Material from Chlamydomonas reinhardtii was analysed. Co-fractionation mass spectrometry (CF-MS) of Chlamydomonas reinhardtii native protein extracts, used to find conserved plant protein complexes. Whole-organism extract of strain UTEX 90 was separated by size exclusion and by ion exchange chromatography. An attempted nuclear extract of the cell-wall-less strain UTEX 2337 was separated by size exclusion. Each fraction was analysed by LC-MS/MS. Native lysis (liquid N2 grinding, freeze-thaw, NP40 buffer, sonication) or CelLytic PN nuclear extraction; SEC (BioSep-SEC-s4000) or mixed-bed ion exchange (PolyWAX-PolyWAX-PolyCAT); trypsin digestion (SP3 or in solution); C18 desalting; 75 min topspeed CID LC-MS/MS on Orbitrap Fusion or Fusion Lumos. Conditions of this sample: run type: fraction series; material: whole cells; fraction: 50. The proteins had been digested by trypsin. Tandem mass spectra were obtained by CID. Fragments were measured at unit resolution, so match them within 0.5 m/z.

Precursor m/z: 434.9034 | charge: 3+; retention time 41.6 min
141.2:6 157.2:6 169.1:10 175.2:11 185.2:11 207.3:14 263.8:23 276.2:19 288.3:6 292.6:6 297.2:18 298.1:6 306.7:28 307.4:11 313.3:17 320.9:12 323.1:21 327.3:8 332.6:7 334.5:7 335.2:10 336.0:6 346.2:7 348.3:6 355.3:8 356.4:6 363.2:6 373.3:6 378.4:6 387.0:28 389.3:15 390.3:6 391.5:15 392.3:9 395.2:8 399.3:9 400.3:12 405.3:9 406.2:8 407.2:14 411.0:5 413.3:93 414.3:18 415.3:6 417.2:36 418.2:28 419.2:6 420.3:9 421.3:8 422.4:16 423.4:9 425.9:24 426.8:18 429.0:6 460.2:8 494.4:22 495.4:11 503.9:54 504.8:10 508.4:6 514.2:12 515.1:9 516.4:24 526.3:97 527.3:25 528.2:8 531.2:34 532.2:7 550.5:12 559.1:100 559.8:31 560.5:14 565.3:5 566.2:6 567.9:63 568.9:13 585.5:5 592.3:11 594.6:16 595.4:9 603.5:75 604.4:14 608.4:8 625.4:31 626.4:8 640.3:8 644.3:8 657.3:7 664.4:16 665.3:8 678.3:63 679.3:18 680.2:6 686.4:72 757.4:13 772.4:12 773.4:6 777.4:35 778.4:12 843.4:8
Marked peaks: [(175.2, "y1"), (276.2, "y2"), (413.3, "y3"), (207.3, "y3^2"), (526.3, "y4"), (263.8, "y4^2"), (625.4, "y5"), (313.3, "y5^2"), (772.4, "y6"), (387.0, "y6^2"), (843.4, "y7"), (422.4, "y7^2"), (503.9, "y8^2"), (567.9, "y9^2"), (603.5, "y10^2"), (169.1, "b2"), (297.2, "b3"), (460.2, "b4"), (531.2, "b5"), (678.3, "b6"), (777.4, "b7"), (389.3, "b7^2"), (508.4, "y4-H2O"), (608.4, "y5-NH3"), (141.2, "a2"), (514.2, "b9^2 or b5-NH3"), (414.3, "y3 iso1"), (527.3, "y4 iso1"), (532.2, "b5 iso1"), (626.4, "y5 iso1"), (679.3, "b6 iso1"), (773.4, "y6 iso1"), (778.4, "b7 iso1")]
Best hit: PAQYAFVIHTR (0.99)
Mods: none; Share of listed intensity explained: 49%; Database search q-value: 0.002; Measured neutral mass: 1301.688 Da; Peptide ends: one end was not made by the enzyme